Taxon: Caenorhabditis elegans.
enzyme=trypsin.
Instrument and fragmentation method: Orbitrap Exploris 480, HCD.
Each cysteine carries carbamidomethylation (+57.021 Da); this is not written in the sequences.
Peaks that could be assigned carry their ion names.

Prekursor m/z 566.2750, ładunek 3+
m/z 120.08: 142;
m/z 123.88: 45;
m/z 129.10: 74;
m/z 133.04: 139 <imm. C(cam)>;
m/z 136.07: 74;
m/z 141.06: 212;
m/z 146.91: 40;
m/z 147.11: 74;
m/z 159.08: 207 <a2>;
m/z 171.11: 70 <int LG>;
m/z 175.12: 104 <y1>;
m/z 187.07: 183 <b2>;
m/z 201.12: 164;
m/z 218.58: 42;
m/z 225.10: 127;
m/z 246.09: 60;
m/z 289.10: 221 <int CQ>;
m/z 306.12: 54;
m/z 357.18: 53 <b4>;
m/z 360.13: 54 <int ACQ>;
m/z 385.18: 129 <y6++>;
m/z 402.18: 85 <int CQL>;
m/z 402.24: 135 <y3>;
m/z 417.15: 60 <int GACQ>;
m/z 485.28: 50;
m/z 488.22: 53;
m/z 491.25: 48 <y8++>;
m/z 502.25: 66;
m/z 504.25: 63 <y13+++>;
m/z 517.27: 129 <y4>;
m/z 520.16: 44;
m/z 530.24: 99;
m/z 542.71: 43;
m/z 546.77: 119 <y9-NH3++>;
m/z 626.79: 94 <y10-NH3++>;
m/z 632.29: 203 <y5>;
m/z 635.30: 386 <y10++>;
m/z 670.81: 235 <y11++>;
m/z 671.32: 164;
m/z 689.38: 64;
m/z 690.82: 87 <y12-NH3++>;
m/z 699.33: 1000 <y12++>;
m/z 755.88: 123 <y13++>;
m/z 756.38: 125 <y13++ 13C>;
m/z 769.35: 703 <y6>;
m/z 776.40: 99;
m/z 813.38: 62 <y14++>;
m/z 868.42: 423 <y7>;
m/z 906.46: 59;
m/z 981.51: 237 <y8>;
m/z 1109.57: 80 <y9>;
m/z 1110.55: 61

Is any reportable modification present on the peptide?
Nope.

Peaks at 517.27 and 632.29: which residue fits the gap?
Measured gap 115.02 versus residue mass 115.03: a match to aspartate (D).

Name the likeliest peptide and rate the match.
* ADLGACQLVHDDNLR: 0.99